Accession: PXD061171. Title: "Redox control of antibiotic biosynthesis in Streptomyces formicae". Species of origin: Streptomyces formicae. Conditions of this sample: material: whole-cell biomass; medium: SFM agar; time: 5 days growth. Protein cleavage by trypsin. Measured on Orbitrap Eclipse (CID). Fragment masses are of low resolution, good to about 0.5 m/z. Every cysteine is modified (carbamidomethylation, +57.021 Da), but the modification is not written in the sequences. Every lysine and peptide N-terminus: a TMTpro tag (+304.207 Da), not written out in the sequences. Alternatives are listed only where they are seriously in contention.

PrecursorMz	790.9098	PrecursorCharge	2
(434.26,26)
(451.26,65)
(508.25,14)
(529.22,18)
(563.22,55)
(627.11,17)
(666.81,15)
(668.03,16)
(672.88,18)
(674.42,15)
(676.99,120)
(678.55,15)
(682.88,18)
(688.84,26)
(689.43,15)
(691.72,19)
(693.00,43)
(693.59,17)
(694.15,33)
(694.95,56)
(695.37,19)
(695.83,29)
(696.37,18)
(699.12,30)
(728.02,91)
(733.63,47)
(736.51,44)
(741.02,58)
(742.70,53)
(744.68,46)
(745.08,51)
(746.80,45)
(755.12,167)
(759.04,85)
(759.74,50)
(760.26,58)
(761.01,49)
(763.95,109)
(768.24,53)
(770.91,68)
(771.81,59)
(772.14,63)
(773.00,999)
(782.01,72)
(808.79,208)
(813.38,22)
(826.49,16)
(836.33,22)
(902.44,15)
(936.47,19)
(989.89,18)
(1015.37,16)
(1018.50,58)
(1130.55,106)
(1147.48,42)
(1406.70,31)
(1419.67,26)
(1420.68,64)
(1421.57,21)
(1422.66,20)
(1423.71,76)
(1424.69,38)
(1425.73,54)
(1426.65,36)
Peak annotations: 451.26 -> y3, 563.22 -> b2, 782.01 -> parent-H2O++, 1018.50 -> y8, 1130.55 -> b7, 1147.48 -> y9, 1406.70 -> b9
Best match: EEPELLDFER (90%)
Molecular formula: C64[13C]7H110N14[15N]2O24
Measured neutral mass: 1579.805 Da